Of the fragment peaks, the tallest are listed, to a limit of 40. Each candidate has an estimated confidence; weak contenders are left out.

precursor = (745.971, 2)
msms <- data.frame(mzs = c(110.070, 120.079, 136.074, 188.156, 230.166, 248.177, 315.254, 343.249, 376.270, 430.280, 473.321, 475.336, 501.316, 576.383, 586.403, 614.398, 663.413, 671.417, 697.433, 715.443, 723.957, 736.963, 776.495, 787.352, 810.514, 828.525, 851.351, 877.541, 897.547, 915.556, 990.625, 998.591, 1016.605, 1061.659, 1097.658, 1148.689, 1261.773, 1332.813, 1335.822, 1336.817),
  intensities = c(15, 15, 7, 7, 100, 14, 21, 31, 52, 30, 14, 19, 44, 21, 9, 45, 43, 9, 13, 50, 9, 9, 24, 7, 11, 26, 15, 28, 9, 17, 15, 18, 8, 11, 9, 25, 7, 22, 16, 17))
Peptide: [TMT6plex]-LSALTLSTVK[TMT6plex] (prob. 0.99)
PTMs: a TMT 6/10/11-plex tag on the N-terminus and a TMT 6/10/11-plex tag on K10 | Theoretical neutral mass: 1489.9485 Da | Explained intensity: 81% | Residues whose order the peaks leave open: none
Fragment matches:
tag ion 230.166
a1 315.254
b1 343.249
y1 376.270
b2 430.280
a3 473.321
y2 475.336
b3 501.316
y3 576.383
a4 586.403
b4 614.398
y4 663.413
b5-H2O 697.433
b5 715.443
prec-H2O++ 736.963
y5 776.495
b6-H2O 810.514
b6 828.525
y6 877.541
b7-H2O 897.547
b7 915.556
y7 990.625
b8-H2O 998.591
b8 1016.605
y8 1061.659
b9-H2O 1097.658
y9 1148.689

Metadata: The sample analysed here came from Mus musculus. Sample conditions: run type: fraction series; material: striatum; mixed conditions: vehicle + L-dopa and sitagliptin + L-dopa; fraction: fraction 07. The proteins were cleaved with trypsin. Fragmentation by HCD; spectra measured on Orbitrap Exploris 240.